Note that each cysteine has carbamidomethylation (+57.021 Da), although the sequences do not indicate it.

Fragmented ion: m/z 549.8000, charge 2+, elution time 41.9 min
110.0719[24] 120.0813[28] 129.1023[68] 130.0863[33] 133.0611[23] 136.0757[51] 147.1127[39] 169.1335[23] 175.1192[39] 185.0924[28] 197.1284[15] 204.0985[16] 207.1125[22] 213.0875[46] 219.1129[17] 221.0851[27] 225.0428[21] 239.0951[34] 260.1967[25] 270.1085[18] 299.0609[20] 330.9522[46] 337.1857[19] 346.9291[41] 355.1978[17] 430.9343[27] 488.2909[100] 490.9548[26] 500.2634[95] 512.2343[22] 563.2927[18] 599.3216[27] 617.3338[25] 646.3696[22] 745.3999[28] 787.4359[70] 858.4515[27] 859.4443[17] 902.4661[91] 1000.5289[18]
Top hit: VPN(+0.98)GIEPMLK - 90%
PTMs: deamidation on N3 | Chemical formula: C49H83N11O15S | Share of listed intensity explained: 54% | Source protein: Cullin-5 (CUL5, Q93034) | Residues: 303-312 | Order not shown by the fragments: G4-I5, P7-M8
Annotated peaks: 129.1023 [y1-H2O+] | 130.0863 [y1-NH3+] | 147.1127 [y1+] | 169.1335 [a2+] | 185.0924 [internal PN(+0.98)-CO] | 197.1284 [b2+] | 213.0875 [internal PN(+0.98)] | 260.1967 [y2+] | 270.1085 [internal PN(+0.98)G] | 488.2909 [y4+] | 500.2634 [y9++] | 512.2343 [internal PN(+0.98)GIE] | 599.3216 [y5-H2O+] | 617.3338 [y5+] | 787.4359 [y7+] | 902.4661 [y8+]

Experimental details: The sample analysed here came from Homo sapiens. enzyme=trypsin. The experiment used HCD for fragmentation.